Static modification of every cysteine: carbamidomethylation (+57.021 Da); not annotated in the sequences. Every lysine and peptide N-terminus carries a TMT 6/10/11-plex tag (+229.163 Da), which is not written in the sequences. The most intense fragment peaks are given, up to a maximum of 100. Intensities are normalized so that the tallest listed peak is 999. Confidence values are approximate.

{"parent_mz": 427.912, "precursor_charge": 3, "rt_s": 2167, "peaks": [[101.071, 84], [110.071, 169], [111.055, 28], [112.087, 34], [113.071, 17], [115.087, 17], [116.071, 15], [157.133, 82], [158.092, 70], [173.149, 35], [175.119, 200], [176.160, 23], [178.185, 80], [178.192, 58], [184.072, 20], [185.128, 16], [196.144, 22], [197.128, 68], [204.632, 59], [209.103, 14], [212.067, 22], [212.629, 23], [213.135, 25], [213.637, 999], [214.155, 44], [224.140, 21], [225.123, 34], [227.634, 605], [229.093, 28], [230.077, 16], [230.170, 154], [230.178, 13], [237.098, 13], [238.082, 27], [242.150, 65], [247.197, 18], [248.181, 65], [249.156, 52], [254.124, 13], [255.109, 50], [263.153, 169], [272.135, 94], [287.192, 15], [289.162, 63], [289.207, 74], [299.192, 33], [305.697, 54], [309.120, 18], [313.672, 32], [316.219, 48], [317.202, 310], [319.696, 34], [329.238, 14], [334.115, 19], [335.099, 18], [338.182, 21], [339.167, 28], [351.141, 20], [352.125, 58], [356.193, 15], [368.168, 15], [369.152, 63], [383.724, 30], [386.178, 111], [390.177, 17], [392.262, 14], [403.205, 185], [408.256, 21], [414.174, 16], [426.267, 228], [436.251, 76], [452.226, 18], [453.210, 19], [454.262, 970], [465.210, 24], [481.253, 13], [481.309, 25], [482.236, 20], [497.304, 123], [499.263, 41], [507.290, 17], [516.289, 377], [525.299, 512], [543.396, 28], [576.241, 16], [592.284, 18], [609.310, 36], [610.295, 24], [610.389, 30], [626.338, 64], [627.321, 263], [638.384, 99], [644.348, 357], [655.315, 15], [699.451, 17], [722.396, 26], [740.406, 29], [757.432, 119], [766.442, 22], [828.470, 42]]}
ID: SHALQLNNR [very strong]
PTMs: only the fixed ones | Calculated mass: 1280.7152 Da | Bond coverage: 8 of 8 | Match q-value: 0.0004 | Order not fixed by the main ion series: none
Marked peaks:
imm Q 101.07
imm H 110.07
imm R-NH3 112.09
internal-AL-CO 157.13
y1-NH3 158.09
y1 175.12
internal-AL 185.13
internal-HA 209.10
internal-LQ-CO 214.16
b2^2 227.63
internal-NN 229.09
tag ion 230.17
internal-LQ 242.15
b3^2 263.15
y2-NH3 272.14
y2 289.16
a1 289.21
b1 317.20
b4^2 319.70
internal-QLN 356.19
b5^2 383.72
y3-NH3 386.18
y3 403.21
a2 426.27
b2-H2O 436.25
b2 454.26
a3 497.30
y4-NH3 499.26
b3-H2O 507.29
y4 516.29
b3 525.30
a4 610.39
y5-NH3 627.32
b4 638.38
y5 644.35
y6-NH3 740.41
y6 757.43
b5 766.44
y7 828.47

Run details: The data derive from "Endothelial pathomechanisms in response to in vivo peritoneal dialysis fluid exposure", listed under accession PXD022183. Sample: Homo sapiens. The protease here was trypsin. Precursors were fragmented using HCD; instrument: Q Exactive.